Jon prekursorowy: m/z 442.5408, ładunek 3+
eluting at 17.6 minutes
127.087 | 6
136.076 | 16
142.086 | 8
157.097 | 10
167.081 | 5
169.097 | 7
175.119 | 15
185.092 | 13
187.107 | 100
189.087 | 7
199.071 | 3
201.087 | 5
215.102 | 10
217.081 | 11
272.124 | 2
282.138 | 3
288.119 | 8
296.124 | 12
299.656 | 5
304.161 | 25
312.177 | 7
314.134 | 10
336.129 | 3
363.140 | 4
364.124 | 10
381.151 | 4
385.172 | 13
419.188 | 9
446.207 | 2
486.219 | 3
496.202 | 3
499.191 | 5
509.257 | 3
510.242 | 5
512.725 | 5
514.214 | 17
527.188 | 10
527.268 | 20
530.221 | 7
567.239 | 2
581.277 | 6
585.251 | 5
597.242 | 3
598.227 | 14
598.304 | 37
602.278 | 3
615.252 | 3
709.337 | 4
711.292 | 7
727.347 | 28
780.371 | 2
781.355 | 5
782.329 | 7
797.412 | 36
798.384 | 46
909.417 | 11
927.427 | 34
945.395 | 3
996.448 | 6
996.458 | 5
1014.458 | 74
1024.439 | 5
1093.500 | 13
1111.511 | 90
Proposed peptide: DVPSEAEAQSHR
Probability correct: 99%
Close rivals: none found
Molecular formula: C53H84N18O22
Bond coverage: 9 of 11
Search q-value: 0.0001
Taxon: Staphylococcus aureus
Neutral mass: 1324.601 Da
Order taken from the database: D1-V2, Q9-S10
Ion assignments: 157.097 internal-PS-CO, 167.081 internal-PS-H2O, 175.119 y1+, 185.092 internal-PS, 187.107 a2+, 189.087 internal-SE-CO, 199.071 internal-SE-H2O, 201.087 internal-EA, 215.102 b2+, 217.081 internal-SE, 272.124 internal-AEA, 288.119 internal-SEA, 296.124 internal-PSE-H2O, 299.656 y5++, 312.177 y2+, 314.134 internal-PSE, 385.172 internal-PSEA, 509.257 y4-H2O+, 510.242 y4-NH3+, 514.214 internal-PSEAE, 527.268 y4+, 581.277 y5-NH3+, 585.251 internal-PSEAEA, 598.304 y5+, 709.337 y6-H2O+, 727.347 y6+, 780.371 y7-H2O+, 781.355 y7-NH3+, 798.384 y7+, 909.417 y8-H2O+, 927.427 y8+, 996.448 y9-H2O+, 1014.458 y9+, 1093.500 y10-H2O+, 1111.511 y10+
Probably mixed in: QDHYAYEDER (3+, m/z 442.52): 304.161 y2+, 381.151 b3+, 419.188 y3+, 615.252 b5+, 711.292 y5+, 782.329 y6+, 945.395 y7+

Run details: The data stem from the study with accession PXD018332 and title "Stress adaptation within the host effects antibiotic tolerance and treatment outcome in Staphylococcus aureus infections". Sample species: Staphylococcus aureus. Recorded for this sample: extract: insoluble protein fraction, trypsin digest. enzyme=trypsin. Data were collected on Q Exactive.